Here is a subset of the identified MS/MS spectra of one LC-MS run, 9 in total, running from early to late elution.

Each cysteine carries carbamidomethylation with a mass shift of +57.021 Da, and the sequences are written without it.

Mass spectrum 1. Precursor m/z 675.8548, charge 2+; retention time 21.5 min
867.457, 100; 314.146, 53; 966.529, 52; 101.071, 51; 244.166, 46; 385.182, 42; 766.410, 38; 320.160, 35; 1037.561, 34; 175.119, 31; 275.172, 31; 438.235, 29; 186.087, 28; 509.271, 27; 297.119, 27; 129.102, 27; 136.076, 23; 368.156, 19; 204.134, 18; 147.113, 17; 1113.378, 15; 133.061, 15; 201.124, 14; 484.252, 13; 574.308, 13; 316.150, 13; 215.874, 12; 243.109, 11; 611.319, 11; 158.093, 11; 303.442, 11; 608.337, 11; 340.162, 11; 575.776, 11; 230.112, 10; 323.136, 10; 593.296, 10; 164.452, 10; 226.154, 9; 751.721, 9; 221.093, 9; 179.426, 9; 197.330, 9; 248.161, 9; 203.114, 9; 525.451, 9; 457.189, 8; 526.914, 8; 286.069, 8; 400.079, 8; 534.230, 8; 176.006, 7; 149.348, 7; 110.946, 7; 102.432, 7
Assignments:
101.071,immonium Q
129.102,y1-18
136.076,immonium Y
147.113,y1
158.093,a2
186.087,b2
201.124,internal-VT
204.134,y2
243.109,internal-NQ
275.172,y3
297.119,b3-17
314.146,b3
368.156,b4-17
385.182,b4
438.235,y4
484.252,b5
509.271,y5
574.308,y12-18^2
608.337,y6
766.410,y8
867.457,y9
966.529,y10
1037.561,y11
Call: ANQAVTGTVAYAGK [99%]
Calculated monoisotopic mass: 1349.6939 Da
Protein match: Possible lipoprotein LprO (lprO, O07423)
Organism: Mycobacterium tuberculosis
Observed mass: 1349.695 Da

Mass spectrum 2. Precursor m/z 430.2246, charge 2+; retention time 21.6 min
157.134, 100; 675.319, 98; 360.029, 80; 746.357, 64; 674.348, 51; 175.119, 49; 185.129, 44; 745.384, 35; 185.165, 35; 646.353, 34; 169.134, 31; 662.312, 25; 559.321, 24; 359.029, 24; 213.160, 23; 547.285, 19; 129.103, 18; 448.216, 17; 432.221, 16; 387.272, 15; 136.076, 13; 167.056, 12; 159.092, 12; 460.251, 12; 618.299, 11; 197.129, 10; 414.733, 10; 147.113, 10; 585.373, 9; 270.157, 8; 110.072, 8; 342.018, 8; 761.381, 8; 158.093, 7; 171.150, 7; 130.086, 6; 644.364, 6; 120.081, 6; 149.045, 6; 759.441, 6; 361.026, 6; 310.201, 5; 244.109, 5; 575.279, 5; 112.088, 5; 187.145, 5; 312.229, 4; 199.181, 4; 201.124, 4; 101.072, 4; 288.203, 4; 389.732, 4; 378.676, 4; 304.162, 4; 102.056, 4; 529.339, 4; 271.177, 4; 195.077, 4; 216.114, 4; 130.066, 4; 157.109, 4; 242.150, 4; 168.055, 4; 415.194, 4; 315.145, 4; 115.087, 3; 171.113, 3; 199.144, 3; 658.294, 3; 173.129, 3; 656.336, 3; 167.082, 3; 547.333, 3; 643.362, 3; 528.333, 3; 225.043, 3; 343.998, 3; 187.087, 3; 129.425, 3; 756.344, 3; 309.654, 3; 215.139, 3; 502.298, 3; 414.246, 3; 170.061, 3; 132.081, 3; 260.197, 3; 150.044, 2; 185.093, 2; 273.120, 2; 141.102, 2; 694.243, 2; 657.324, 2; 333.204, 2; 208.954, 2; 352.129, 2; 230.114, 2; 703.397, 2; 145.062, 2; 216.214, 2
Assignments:
101.072,immonium Q
102.056,immonium E
112.088,immonium R-17
157.109,y1-18
157.134,a2
158.093,y1-17
159.092,immonium W
175.119,y1
185.129,b2
242.150,b3
304.162,y2
309.654,y4^2
315.145,internal-AGW
415.194,y3-17
432.221,y3
618.299,y4
658.294,y5-17
675.319,y5
746.357,y6
Call: LAGWQER [99%]
Calculated monoisotopic mass: 858.4348 Da
Observed mass: 858.435 Da

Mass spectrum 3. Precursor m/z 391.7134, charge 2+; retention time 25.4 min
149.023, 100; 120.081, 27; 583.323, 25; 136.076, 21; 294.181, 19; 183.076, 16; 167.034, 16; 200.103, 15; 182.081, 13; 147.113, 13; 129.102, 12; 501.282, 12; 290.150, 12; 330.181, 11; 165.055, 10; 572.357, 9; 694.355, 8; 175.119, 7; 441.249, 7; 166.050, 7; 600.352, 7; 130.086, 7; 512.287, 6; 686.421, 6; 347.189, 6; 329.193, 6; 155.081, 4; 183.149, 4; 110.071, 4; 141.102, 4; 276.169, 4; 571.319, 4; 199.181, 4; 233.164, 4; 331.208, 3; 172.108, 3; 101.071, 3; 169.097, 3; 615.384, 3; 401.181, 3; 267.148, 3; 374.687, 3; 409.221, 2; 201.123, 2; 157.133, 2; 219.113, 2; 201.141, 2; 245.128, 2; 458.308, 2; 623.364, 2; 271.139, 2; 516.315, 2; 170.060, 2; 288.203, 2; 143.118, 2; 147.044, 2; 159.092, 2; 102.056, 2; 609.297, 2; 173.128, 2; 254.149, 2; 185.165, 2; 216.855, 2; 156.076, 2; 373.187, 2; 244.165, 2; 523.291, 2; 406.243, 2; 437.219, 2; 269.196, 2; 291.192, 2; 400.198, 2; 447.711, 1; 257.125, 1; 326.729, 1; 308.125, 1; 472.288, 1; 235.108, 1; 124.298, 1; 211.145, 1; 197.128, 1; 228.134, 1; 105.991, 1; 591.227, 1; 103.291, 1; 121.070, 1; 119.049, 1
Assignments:
101.071,immonium Q
120.081,immonium F
129.102,y1-18
130.086,y1-17
147.113,y1
172.108,a2
183.076,b2-17
200.103,b2
271.139,b3
276.169,y2-18
290.150,internal-AAF
294.181,y2
437.219,internal-AAFF
441.249,y3
512.287,y4
583.323,y5
694.355,y6-17
Call: AQAAFFK [98%]
Calculated monoisotopic mass: 781.4123 Da
Protein match: UPF0336 protein Rv0635 (Rv0635, P9WFK1)
Organism: Mycobacterium tuberculosis
Observed mass: 781.412 Da

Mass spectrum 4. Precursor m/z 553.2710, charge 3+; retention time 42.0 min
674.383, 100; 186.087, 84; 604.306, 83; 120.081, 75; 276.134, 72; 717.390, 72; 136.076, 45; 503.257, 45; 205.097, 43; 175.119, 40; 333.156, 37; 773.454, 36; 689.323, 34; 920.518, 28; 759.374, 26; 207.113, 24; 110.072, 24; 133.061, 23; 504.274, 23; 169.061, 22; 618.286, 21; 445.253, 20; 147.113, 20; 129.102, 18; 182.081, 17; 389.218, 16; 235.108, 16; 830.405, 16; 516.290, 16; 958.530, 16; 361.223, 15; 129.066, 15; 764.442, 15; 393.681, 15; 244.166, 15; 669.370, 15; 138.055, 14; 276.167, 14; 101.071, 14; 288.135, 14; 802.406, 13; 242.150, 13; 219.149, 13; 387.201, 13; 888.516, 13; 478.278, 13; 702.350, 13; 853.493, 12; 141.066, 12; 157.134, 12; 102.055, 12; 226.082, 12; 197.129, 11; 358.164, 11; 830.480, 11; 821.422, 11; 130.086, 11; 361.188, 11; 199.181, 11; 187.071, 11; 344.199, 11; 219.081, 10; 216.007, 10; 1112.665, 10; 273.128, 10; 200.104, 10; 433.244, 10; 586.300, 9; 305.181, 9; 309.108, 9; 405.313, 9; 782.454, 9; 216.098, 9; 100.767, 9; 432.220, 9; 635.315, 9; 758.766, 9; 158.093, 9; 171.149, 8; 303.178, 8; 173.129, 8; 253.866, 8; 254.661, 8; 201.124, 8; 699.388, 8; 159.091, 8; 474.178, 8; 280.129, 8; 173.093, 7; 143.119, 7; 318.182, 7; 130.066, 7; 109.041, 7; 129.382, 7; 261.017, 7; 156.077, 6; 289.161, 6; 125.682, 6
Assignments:
102.055,immonium E
136.076,immonium Y
158.093,y1-17
175.119,y1
207.113,a2
235.108,b2
289.161,y2
445.253,y4
516.290,y5
702.350,y7
759.374,y8
830.405,y9
Call: AYLYGLM[Oxidation]AGGEAGVNR [90%]
Calculated monoisotopic mass: 1656.7930 Da
Protein match: Putative L-lactate dehydrogenase (lldD, P9WND5)
Organism: Mycobacterium tuberculosis
Observed mass: 1656.791 Da

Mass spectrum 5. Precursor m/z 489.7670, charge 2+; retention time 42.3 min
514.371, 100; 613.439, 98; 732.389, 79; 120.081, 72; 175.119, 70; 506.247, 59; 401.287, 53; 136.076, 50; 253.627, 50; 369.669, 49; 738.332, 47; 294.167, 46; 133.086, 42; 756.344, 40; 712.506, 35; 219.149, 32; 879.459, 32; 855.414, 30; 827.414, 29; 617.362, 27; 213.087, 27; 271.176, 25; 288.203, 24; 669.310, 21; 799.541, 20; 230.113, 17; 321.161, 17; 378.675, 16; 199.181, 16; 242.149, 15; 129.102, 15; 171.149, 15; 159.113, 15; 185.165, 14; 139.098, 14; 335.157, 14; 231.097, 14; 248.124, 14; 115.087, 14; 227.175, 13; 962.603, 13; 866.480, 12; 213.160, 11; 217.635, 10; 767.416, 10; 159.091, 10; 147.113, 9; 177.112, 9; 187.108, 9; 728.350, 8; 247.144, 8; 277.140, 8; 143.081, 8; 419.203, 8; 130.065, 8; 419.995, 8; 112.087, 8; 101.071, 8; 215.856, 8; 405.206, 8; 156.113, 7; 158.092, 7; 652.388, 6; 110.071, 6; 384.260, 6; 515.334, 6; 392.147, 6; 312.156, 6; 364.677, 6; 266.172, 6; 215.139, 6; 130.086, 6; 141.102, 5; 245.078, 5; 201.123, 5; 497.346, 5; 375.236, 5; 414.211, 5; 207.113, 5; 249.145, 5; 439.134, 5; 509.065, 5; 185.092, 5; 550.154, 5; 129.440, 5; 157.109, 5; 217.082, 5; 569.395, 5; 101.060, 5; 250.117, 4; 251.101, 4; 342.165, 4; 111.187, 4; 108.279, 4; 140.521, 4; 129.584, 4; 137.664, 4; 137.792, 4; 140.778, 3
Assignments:
112.087,immonium R-17
120.081,immonium F
157.109,y1-18
158.092,y1-17
175.119,y1
219.149,a2
247.144,b2
271.176,y2-17
288.203,y2
375.236,y3
392.147,internal-FDE
617.362,y5
732.389,y6
879.459,y7
Call: VFDELSIR [99%]
Calculated monoisotopic mass: 977.5182 Da
Protein match: Uncharacterized protein Rv1507c (Rv1507c, P9WLW5)
Organism: Mycobacterium tuberculosis
Observed mass: 977.519 Da
Looks chimeric with: RHPDYSVVLLLR [z=3] - b2 294.167, y3 401.287, b4 506.247, y4 514.371, y5 613.439, b5 669.310, y6 712.506, b6 756.344, y7 799.541, b7 855.414, y8 962.603

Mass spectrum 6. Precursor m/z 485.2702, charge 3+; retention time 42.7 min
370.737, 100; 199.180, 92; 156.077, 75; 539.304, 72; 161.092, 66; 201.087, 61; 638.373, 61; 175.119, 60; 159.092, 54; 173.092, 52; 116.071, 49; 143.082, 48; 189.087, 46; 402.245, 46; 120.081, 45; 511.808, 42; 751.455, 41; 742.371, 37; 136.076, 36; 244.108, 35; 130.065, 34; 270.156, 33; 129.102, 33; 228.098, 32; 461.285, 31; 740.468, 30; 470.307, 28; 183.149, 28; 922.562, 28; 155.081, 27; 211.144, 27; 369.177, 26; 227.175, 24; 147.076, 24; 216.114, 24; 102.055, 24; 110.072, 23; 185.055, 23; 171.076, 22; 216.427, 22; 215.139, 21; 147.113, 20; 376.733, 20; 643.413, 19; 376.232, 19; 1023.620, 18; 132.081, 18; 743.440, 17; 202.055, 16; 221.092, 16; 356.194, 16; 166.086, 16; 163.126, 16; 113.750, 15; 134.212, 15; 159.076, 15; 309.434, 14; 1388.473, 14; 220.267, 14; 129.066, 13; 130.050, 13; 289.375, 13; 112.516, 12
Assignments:
110.072,immonium H
159.092,immonium W
161.092,a2
171.076,b2-18
175.119,y1
189.087,b2
228.098,b3-18
270.156,y5^2
376.232,y7^2
402.245,y4
461.285,y9^2
511.808,y10^2
539.304,y5
638.373,y6
751.455,y7
Call: STGWTGLIVHGAVR [99%]
Calculated monoisotopic mass: 1452.7837 Da
Protein match: Putative 4-hydroxy-4-methyl-2-oxoglutarate aldolase (rraA, P9WGY3)
Organism: Mycobacterium tuberculosis
Observed mass: 1452.789 Da

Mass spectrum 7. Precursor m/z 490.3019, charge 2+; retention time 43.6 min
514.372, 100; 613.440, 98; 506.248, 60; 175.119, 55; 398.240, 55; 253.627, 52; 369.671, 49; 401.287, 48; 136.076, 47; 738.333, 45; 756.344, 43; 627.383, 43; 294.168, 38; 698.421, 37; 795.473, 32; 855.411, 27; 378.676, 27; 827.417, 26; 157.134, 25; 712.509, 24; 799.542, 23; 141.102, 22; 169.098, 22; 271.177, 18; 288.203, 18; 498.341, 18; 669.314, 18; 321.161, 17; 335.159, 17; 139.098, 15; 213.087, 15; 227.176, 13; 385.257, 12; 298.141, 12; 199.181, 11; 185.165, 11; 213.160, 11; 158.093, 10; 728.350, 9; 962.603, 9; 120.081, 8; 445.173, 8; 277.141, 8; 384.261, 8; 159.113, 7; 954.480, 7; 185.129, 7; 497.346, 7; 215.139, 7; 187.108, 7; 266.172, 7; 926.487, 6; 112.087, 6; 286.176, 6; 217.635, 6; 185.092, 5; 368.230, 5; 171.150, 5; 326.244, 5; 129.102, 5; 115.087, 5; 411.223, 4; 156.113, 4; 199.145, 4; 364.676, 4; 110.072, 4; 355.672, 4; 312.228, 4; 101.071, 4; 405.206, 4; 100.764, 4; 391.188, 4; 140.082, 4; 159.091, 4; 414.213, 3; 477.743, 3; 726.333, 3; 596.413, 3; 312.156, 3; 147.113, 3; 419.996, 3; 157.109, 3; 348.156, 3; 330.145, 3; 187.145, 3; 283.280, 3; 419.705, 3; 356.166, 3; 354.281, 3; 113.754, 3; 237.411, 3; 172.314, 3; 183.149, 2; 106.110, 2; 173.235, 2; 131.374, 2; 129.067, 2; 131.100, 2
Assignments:
112.087,immonium R-17
157.109,y1-18
157.134,a2
158.093,y1-17
175.119,y1
185.129,b2
271.177,y2-17
288.203,y2
298.141,internal-PAE
368.230,y3-17
385.257,y3
398.240,y7^2
411.223,internal-LPAE
498.341,y4
627.383,y5
698.421,y6
795.473,y7
Call: ALPAELPLR [99%]
Calculated monoisotopic mass: 978.5862 Da
Protein match: ESX-3 secretion system protein EccD3 (eccD3, P9WNQ3)
Organism: Mycobacterium tuberculosis
Observed mass: 978.589 Da
Looks chimeric with: RHPDYSVVLLLR [z=3] - b2 294.168, y3 401.287, b4 506.248, y4 514.372, y5 613.440, b5 669.314, y6 712.509, b6 756.344, y7 799.542, b7 855.411, b8 954.480, y8 962.603

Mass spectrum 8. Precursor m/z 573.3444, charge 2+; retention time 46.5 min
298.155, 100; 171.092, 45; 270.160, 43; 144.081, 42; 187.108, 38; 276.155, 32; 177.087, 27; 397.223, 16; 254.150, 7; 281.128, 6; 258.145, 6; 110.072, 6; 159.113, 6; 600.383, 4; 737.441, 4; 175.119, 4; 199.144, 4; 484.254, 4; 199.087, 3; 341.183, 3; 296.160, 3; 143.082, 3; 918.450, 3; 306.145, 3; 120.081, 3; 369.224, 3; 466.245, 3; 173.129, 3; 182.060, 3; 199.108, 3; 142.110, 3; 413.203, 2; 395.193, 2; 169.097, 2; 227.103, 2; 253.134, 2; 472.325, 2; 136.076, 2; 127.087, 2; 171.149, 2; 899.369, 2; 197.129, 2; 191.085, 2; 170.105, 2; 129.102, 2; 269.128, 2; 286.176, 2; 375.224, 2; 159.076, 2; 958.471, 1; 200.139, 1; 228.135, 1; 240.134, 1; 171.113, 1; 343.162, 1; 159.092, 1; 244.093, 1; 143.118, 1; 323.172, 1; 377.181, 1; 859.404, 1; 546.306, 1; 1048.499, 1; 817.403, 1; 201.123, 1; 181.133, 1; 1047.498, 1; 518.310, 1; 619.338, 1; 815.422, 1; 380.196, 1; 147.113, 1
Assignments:
110.072,immonium H
175.119,y1
197.129,a2
296.160,b3
369.224,y6^2
472.325,y4
518.310,a5
546.306,b5
600.383,y5
737.441,y6
Call: [Gln->pyro-Glu]-QLALHQALIR [90%]
Calculated monoisotopic mass: 1144.6717 Da
Protein match: Glutamate--tRNA ligase (gltX, P9WFV9)
Organism: Mycobacterium tuberculosis
Observed mass: 1144.674 Da

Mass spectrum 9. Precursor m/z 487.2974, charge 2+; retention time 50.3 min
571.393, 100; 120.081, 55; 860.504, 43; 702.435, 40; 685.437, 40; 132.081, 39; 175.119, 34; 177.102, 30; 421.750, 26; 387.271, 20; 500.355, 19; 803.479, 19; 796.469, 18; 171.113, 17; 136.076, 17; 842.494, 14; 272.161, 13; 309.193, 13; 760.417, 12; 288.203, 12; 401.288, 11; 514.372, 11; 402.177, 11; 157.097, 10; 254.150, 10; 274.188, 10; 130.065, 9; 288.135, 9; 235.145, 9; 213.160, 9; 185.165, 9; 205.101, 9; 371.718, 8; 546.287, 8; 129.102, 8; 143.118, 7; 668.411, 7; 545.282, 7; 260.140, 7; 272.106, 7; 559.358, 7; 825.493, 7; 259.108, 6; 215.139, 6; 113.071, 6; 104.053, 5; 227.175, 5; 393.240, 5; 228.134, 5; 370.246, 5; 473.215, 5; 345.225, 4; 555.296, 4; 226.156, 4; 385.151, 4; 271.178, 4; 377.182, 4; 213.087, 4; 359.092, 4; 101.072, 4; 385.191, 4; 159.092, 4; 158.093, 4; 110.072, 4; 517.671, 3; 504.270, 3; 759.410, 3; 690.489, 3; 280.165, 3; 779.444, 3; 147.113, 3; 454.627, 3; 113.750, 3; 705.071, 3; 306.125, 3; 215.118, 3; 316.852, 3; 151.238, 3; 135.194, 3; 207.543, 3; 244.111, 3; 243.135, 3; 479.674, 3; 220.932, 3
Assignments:
104.053,immonium M
143.118,a2
158.093,y1-17
171.113,b2
175.119,y1
227.175,internal-LI
254.150,b3-18
271.178,y2-17
272.161,b3
288.203,y2
385.191,b4-18
393.240,y7-18^2
401.288,y3
421.750,y8-18^2
514.372,y4
555.296,b6-18
571.393,y5
702.435,y6
803.479,y7
842.494,y8-18
860.504,y8
Call: LGTMGLILR [99%]
Calculated monoisotopic mass: 972.5790 Da
Protein match: Probable acyl-CoA dehydrogenase FadE25 (fadE25, P9WQG1)
Organism: Mycobacterium tuberculosis
Observed mass: 972.580 Da
Looks chimeric with: TWNAVLLR [z=2] - b2 288.135, b3 402.177, b4 473.215, y4 500.355, y6 685.437

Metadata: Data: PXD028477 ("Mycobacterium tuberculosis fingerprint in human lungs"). Organisms in this study: Homo sapiens and Mycobacterium tuberculosis H37Rv. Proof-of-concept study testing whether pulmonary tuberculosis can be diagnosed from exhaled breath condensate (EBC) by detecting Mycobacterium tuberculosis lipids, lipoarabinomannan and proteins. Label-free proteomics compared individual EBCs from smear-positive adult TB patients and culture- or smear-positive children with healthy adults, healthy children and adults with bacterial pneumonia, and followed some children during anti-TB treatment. Peptides were produced with trypsin as the protease. MS used: Q Exactive HF-X.